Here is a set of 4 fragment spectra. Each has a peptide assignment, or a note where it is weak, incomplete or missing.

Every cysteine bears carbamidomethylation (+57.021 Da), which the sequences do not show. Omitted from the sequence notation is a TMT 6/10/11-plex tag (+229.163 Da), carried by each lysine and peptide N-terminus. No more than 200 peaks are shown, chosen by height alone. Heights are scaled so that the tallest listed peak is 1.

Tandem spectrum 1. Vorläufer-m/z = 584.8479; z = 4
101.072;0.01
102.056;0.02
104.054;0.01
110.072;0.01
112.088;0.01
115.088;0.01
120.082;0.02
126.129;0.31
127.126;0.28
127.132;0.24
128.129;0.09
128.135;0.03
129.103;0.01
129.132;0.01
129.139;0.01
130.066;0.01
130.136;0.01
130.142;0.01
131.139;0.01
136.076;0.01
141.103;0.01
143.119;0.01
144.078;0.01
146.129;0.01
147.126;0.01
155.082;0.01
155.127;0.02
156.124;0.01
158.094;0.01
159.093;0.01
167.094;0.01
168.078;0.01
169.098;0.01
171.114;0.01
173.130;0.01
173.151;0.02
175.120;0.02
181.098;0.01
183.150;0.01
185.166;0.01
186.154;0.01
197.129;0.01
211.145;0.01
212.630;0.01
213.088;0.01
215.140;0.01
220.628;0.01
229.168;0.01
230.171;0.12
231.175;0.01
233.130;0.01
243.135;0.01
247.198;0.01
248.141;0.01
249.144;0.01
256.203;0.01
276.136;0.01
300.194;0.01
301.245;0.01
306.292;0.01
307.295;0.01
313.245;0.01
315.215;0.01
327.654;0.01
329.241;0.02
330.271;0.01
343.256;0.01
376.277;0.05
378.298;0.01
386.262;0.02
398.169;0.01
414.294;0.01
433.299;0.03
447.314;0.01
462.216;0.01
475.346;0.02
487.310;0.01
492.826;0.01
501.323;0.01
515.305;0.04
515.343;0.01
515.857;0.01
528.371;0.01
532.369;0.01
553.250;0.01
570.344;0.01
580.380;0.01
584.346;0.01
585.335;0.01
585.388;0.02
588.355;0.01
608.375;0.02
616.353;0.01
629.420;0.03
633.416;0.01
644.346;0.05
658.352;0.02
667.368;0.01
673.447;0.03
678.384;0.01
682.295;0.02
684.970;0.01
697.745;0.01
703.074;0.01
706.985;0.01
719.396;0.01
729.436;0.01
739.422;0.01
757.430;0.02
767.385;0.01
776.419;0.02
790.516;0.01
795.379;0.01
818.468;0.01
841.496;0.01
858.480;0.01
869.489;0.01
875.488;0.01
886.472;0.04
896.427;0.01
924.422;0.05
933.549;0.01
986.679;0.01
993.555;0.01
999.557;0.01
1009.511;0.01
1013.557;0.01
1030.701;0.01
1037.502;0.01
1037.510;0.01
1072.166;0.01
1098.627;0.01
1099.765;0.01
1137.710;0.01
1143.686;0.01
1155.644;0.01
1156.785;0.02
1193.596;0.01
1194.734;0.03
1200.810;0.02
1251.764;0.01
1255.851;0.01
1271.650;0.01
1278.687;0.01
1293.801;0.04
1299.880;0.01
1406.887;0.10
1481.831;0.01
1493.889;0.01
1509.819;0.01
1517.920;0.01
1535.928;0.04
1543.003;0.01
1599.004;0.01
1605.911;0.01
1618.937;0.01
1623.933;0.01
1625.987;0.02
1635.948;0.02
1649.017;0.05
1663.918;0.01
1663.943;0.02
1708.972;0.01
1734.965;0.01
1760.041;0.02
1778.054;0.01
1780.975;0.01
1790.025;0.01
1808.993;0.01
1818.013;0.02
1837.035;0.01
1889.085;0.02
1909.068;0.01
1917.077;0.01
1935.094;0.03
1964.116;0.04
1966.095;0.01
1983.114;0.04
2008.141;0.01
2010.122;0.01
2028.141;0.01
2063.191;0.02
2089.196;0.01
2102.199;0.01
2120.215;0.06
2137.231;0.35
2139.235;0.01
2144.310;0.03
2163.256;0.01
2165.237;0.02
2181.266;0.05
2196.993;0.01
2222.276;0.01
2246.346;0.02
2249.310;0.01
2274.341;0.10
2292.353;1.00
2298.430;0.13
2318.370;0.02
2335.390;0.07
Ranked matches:
- VGEEIEIVGIKPTVK + a calcium ion in place of two protons (+37.947 Da) (site open) [0.40]
- something unlisted [0.60]
Marked peaks: 376.277 = y1+ | 475.346 = y2+ | 673.447 = y4+ | 1030.701 = y5+ | 515.857 = y5++ | 1200.810 = y7+ | 1299.880 = y8+ | 706.985 = y9++ | 2008.141 = y14+ | 329.241 = b1+ | 386.262 = b2+ | 515.305 = b3+ | 644.346 = b4+ | 757.430 = b5+ | 924.422 = b6+ | 1037.510 = b7+ | 1193.596 = b9+ | 1663.943 = b11+ | 739.422 = b5-H2O+ | 301.245 = a1+ | 487.310 = a3+ | 616.353 = a4+ | 729.436 = a5+ | 896.427 = a6+ | 1009.511 = a7+ | 1635.948 = a11+ | 102.056 = Imm-E | 230.171 = whole tag | 126.129 = reporter | 127.126 = reporter | 127.132 = reporter | 128.129 = reporter | 128.135 = reporter | 129.132 = reporter | 129.139 = reporter | 130.136 = reporter | 130.142 = reporter | 131.139 = reporter | 231.175 = whole tag isotope

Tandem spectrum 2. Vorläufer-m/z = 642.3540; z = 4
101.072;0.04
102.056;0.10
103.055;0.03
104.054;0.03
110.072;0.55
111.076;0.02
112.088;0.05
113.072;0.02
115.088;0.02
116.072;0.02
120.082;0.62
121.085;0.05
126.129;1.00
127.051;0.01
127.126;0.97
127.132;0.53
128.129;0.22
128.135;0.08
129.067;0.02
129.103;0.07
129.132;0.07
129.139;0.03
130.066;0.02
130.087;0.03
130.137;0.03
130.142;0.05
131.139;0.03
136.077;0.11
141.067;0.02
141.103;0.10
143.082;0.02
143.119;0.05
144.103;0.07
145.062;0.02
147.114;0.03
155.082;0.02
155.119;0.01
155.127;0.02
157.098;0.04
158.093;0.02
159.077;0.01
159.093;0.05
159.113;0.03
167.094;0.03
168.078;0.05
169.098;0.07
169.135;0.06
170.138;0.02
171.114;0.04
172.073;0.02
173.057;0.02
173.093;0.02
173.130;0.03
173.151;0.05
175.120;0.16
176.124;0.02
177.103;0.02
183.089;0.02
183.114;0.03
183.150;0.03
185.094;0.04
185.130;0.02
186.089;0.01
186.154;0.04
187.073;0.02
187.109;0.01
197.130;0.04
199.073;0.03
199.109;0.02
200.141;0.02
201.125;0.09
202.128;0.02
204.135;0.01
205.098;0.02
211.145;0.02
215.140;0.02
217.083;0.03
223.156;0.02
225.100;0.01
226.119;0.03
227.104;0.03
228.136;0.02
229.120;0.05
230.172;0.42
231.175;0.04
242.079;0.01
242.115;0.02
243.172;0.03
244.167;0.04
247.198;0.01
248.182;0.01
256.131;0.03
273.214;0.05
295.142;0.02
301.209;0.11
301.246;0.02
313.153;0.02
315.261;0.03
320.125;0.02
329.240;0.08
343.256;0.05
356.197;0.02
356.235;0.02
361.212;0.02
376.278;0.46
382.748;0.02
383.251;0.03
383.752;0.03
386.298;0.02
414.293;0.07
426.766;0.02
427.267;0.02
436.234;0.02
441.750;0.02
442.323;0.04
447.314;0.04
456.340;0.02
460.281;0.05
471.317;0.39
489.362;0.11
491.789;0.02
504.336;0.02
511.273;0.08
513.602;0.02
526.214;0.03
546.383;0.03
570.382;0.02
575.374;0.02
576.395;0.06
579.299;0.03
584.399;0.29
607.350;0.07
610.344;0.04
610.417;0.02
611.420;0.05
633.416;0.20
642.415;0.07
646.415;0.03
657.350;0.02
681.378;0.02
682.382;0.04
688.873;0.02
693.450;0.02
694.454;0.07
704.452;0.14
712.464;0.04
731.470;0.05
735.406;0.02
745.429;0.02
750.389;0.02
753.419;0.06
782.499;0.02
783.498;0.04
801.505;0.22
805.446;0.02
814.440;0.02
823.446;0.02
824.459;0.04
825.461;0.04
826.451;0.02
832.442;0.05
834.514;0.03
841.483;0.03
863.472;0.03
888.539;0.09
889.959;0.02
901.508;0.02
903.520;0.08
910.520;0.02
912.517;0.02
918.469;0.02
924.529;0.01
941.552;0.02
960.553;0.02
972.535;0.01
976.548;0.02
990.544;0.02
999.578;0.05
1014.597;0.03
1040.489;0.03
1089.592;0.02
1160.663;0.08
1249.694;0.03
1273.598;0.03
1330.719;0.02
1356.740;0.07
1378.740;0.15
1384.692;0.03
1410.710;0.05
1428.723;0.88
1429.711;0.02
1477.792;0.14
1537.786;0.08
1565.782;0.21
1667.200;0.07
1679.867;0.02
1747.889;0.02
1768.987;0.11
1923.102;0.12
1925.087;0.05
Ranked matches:
- ALGIFGDSVTTDHISPAGSIK plus a sodium ion in place of a proton (+21.982 Da), site not determined [0.90]
Protein match: Aconitate hydratase (acnA, Q0K8F1)
Marked peaks: 376.278 = y1+ | 489.362 = y2+ | 576.395 = y3+ | 633.416 = y4+ | 704.452 = y5+ | 801.505 = y6+ | 888.539 = y7+ | 688.873 = y11++ | 1477.792 = y12+ | 832.442 = y14++ | 889.959 = y15++ | 918.469 = y16++ | 301.209 = b1+ | 414.293 = b2+ | 471.317 = b3+ | 584.399 = b4+ | 731.470 = b5+ | 903.520 = b7+ | 990.544 = b8+ | 1428.723 = b12+ | 1565.782 = b13+ | 783.498 = y6-H2O+ | 823.446 = y14-H2O++ | 972.535 = b8-H2O+ | 1410.710 = b12-H2O+ | 1747.889 = b15-H2O+ | 273.214 = a1+ | 386.298 = a2+ | 1537.786 = a13+ | 101.072 = AG-CO internal | 127.051 = GS-H2O internal | 129.067 = AG internal | 141.103 = PA-CO internal | 143.119 = LG-CO internal | 145.062 = GS internal | 157.098 = SP-CO internal | 159.113 = SV-CO internal | 169.098 = PA internal | 171.114 = LG internal | 173.057 = GD internal | 173.130 = VT-CO internal | 177.103 = FG-CO internal | 183.114 = VT-H2O internal | 185.094 = SP internal | 187.109 = SV internal | 201.125 = VT internal | 205.098 = FG internal | 226.119 = PAG internal | 256.131 = SPA internal | 313.153 = SPAG internal | 320.125 = FGD internal | 110.072 = Imm-H | 120.082 = Imm-F | 230.172 = whole tag | 126.129 = reporter | 127.126 = reporter | 127.132 = reporter | 128.129 = reporter | 128.135 = reporter | 129.132 = reporter | 129.139 = reporter | 130.137 = reporter | 130.142 = reporter | 131.139 = reporter | 111.076 = Imm-H isotope | 121.085 = Imm-F isotope | 202.128 = VT internal isotope | 231.175 = whole tag isotope

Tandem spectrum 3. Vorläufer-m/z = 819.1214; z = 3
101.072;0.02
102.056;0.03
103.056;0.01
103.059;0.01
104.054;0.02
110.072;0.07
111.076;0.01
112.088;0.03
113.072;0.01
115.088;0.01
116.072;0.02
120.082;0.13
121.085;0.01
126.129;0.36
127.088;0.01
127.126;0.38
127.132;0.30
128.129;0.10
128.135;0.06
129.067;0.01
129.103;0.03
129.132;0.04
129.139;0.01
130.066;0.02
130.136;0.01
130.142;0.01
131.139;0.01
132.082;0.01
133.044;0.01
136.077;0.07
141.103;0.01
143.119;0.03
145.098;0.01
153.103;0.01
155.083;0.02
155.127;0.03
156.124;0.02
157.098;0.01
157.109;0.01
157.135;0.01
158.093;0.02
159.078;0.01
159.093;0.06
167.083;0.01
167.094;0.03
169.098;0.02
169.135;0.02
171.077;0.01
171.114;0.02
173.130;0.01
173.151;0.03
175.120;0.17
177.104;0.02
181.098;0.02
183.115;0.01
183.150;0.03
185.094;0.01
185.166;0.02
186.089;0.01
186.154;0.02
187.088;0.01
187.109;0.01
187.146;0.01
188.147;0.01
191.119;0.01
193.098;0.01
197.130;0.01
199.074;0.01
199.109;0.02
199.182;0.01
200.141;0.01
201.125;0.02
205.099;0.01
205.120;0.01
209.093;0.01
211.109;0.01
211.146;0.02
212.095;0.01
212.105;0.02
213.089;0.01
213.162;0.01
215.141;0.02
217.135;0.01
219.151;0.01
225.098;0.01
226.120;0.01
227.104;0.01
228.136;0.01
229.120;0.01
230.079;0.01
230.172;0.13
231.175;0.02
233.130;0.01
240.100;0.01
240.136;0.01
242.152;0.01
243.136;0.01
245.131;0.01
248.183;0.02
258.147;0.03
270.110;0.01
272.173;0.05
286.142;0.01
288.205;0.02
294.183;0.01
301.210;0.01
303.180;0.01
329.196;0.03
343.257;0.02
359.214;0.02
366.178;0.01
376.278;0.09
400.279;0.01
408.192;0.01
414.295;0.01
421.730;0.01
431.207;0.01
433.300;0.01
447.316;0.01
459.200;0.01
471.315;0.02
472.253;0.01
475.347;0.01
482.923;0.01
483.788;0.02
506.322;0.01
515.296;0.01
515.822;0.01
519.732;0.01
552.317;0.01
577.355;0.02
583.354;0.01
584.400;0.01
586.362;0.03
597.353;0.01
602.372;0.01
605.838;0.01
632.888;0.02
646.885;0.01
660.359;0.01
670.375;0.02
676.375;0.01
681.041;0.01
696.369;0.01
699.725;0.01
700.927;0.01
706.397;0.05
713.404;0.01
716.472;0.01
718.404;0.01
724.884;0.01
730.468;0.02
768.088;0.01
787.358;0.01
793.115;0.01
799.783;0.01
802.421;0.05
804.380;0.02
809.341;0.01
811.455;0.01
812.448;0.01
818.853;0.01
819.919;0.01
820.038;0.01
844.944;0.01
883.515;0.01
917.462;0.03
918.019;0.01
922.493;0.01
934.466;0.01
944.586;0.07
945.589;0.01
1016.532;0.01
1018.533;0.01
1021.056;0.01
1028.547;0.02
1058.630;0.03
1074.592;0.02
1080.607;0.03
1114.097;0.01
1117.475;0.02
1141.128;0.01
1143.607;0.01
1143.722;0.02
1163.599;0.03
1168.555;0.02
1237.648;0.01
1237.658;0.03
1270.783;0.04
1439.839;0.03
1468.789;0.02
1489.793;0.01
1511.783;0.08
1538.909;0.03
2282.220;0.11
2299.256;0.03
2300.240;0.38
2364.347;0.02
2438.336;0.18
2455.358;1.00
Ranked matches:
- EKLDNLVFVINCNLQR + a sodium ion in place of a proton (+21.982 Da) (site open) [0.40]
- something unlisted [0.60]
Marked peaks: 175.120 = y1+ | 303.180 = y2+ | 804.380 = y6+ | 917.462 = y7+ | 1016.532 = y8+ | 1163.599 = y9+ | 1489.793 = y12+ | 699.725 = y15+++ | 359.214 = b1+ | 716.472 = b2+ | 483.788 = b4++ | 1080.607 = b5+ | 597.353 = b6++ | 646.885 = b7++ | 1439.839 = b8+ | 1538.909 = b9+ | 883.515 = b11++ | 1141.128 = b15++ | 157.109 = y1-H2O+ | 158.093 = y1-NH3+ | 787.358 = y6-NH3+ | 2455.358 = precursor+ | 101.072 = Imm-Q | 102.056 = Imm-E | 112.088 = Imm-R-NH3 | 120.082 = Imm-F | 133.044 = Imm-C(cam) | 230.172 = whole tag | 126.129 = reporter | 127.126 = reporter | 127.132 = reporter | 128.129 = reporter | 128.135 = reporter | 129.132 = reporter | 129.139 = reporter | 130.136 = reporter | 130.142 = reporter | 131.139 = reporter | 103.059 = Imm-E isotope | 121.085 = Imm-F isotope | 231.175 = whole tag isotope

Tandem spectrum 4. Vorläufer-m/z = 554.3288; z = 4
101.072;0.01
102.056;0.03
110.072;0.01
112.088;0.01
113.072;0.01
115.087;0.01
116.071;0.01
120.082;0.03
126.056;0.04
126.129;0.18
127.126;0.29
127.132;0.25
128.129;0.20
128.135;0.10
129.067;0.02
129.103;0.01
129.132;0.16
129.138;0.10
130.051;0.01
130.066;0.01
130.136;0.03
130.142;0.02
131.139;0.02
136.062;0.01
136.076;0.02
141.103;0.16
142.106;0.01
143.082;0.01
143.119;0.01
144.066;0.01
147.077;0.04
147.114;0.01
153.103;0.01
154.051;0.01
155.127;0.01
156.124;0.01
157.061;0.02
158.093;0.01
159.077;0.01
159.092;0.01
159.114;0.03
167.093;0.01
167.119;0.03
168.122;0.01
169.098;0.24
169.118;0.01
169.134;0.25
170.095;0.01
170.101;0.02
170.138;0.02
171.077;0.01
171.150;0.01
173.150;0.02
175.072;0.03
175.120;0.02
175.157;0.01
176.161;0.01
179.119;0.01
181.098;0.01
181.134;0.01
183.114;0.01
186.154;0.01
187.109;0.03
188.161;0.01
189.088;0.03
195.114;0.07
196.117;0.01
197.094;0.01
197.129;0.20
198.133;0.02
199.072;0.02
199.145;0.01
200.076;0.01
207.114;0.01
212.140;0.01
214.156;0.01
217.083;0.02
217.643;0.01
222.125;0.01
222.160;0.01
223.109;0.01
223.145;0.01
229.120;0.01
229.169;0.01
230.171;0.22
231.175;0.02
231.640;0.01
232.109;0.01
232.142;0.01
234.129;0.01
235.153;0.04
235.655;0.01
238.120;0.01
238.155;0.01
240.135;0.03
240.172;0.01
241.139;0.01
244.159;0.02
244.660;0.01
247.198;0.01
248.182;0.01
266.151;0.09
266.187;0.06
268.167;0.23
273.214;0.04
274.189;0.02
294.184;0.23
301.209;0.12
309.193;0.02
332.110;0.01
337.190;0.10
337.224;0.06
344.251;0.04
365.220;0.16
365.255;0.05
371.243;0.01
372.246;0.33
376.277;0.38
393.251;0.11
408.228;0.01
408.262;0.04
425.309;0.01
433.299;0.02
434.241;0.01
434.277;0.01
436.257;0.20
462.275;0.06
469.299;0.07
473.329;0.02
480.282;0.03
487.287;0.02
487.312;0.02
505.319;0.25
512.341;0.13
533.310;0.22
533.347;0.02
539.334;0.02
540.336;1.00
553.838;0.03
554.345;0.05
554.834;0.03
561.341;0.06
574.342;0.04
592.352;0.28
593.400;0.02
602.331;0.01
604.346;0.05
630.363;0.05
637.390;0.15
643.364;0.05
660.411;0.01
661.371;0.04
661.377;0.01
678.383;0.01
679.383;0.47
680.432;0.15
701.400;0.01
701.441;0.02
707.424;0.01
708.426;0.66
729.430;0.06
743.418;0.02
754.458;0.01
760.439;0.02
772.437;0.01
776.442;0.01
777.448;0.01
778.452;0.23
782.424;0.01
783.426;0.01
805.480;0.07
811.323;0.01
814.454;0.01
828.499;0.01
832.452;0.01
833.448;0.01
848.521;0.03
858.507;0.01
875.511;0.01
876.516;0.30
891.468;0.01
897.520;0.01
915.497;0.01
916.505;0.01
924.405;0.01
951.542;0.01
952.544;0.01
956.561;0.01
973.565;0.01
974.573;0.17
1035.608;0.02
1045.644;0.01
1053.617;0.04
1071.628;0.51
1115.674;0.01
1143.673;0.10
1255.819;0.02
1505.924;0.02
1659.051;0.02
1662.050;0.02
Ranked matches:
- AAPAPAPAPVAPPVVSSEK [0.99]
Chemical formula: C96[13C]8H170N22[15N]2O28 | Protein match: OmpA family protein (H16_A0788, Q0KDI6)
Marked peaks: 376.277 = y1+ | 505.319 = y2+ | 592.352 = y3+ | 679.383 = y4+ | 778.452 = y5+ | 974.573 = y7+ | 1071.628 = y8+ | 301.209 = b1+ | 372.246 = b2+ | 469.299 = b3+ | 540.336 = b4+ | 637.390 = b5+ | 708.426 = b6+ | 805.480 = b7+ | 876.516 = b8+ | 973.565 = b9+ | 1143.673 = b11+ | 487.312 = y2-H2O+ | 244.159 = y2-H2O++ | 574.342 = y3-H2O+ | 661.371 = y4-H2O+ | 760.439 = y5-H2O+ | 956.561 = y7-H2O+ | 1053.617 = y8-H2O+ | 858.507 = b8-H2O+ | 273.214 = a1+ | 344.251 = a2+ | 512.341 = a4+ | 680.432 = a6+ | 848.521 = a8+ | 1115.674 = a11+ | 141.103 = AP-CO internal | 147.077 = SS-CO internal | 157.061 = SS-H2O internal | 159.114 = VS-CO internal | 167.119 = PP-CO internal | 169.098 = AP internal | 169.134 = PV-CO internal | 171.150 = VV-CO internal | 175.072 = SS internal | 187.109 = VS internal | 189.088 = SE-CO internal | 195.114 = PP internal | 197.129 = PV internal | 199.072 = SE-H2O internal | 199.145 = VV internal | 217.083 = SE internal | 240.135 = APA internal | 266.151 = PAP internal | 268.167 = APV internal | 294.184 = PPV internal | 337.190 = APAP internal | 365.220 = PAPV internal | 393.251 = PPVV internal | 434.241 = PAPAP internal | 436.257 = PAPVA internal | 462.275 = PVAPP internal | 480.282 = PPVVS internal | 533.310 = PAPAPV internal | 561.341 = PVAPPV internal | 102.056 = Imm-E | 230.171 = whole tag | 126.129 = reporter | 127.126 = reporter | 127.132 = reporter | 128.129 = reporter | 128.135 = reporter | 129.132 = reporter | 129.138 = reporter | 130.136 = reporter | 130.142 = reporter | 131.139 = reporter | 142.106 = AP-CO internal isotope | 168.122 = PP-CO internal isotope | 170.138 = PV-CO internal isotope | 196.117 = PP internal isotope | 198.133 = PV internal isotope | 200.076 = SE-H2O internal isotope | 231.175 = whole tag isotope | 241.139 = APA internal isotope | 244.660 = y2-H2O++ isotope

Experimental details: The analysed material came from Cupriavidus necator H16. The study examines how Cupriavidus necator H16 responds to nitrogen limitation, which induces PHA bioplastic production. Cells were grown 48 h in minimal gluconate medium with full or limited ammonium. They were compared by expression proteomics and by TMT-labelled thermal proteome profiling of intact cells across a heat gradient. Proteins were cut into peptides with trypsin. Data were collected on Q Exactive. Fragments with a clear isotope pattern were recalculated as singly charged ions.